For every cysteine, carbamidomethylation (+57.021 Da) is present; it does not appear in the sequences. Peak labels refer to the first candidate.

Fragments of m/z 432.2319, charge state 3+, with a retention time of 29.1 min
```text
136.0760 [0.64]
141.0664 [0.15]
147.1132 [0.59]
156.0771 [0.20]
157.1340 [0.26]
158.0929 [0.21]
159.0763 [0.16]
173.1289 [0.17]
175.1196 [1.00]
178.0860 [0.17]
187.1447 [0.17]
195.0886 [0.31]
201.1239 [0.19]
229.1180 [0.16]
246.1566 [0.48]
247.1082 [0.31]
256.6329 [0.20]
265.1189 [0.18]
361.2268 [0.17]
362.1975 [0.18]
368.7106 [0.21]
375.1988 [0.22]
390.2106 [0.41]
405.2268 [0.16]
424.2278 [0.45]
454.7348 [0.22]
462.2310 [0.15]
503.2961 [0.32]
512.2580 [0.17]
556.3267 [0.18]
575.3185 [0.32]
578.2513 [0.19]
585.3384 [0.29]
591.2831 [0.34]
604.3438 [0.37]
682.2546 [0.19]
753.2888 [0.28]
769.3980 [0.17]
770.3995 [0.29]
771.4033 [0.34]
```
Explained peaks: 175.1196 is y1 +R, 390.2106 is y3 +TN, 503.2961 is y4 +L, 604.3438 is y5 +T, 158.0929 is y1-17, 362.1975 is y6-18^2+, 141.0664 is b2-64
Ranking: {"M(+15.99)GHIVHTLTNR": 0.90}
Modified residues: oxidation on M1
Formula: C54H91N19O16S
Monoisotopic mass: 1293.6612 Da
Error: +9.8 ppm
Bonds covered: 4 of 10
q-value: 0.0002
Protein match: 1,4-alpha-glucan branching enzyme (A0A8R2GAR6)
Residues the ladder does not order: M1-H6, T9-N10

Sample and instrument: The specimen is from Bombyx mori. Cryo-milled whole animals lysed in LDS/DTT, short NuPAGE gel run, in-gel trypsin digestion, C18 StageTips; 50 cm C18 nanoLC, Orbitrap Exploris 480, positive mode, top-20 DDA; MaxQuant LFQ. The sample: material: whole animal; time: pupa, day 3 post-pupation; stage: pupa. The protease here was trypsin. Fragmentation: HCD; instrument: Orbitrap Exploris 480.